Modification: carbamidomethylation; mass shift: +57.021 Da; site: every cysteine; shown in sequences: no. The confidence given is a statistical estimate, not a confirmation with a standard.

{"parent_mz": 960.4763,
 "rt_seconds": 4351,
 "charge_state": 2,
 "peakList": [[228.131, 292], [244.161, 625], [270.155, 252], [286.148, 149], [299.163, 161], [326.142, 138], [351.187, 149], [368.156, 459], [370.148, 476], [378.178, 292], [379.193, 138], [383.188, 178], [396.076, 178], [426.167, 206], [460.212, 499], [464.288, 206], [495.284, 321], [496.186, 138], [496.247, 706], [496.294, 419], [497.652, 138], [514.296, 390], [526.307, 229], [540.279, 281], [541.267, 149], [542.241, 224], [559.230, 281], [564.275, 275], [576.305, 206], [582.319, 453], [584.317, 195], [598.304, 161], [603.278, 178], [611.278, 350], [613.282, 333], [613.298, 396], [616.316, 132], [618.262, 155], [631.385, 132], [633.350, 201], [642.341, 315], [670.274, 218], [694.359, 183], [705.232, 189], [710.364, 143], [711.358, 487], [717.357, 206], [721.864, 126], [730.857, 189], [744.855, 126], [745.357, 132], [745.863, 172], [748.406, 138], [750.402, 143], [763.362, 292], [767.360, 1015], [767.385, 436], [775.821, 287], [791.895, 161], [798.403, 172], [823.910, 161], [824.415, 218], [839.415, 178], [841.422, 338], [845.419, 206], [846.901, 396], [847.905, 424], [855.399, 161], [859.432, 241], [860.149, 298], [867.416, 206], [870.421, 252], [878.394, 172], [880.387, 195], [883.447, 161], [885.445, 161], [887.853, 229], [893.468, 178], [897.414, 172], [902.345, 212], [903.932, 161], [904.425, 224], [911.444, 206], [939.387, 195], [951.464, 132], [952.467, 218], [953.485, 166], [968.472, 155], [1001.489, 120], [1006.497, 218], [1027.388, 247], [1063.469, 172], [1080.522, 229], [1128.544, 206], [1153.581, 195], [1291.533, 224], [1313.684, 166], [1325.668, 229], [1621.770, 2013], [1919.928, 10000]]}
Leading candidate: LNAPVSEEALEGVDKYW
Confidence: good, 90%
Could also be: none in contention
Elemental formula: C87H130N20O29; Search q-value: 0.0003; Neutral mass: 1918.938 Da; Stretches of unproven order: P4-V5, L10-E11, Y16-W17
What each peak is: 228.131 = b(2), 299.163 = b(3), 368.156 = y(2), 379.193 = b(4)-NH3, 495.284 = b(5), 496.247 = y(3), 542.241 = internal PVSEE, 582.319 = b(6), 611.278 = y(4), 710.364 = y(5), 711.358 = b(7), 767.360 = y(6), 846.901 = y(15)++, 878.394 = y(7)-H2O, 883.447 = a(9), 903.932 = y(16)++, 904.425 = y(16)++ 13C, 911.444 = b(9), 951.464 = p-H2O++, 1006.497 = b(10)-H2O, 1080.522 = y(9), 1153.581 = b(11), 1621.770 = y(14), 1919.928 = p

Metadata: Proteins were digested with trypsin.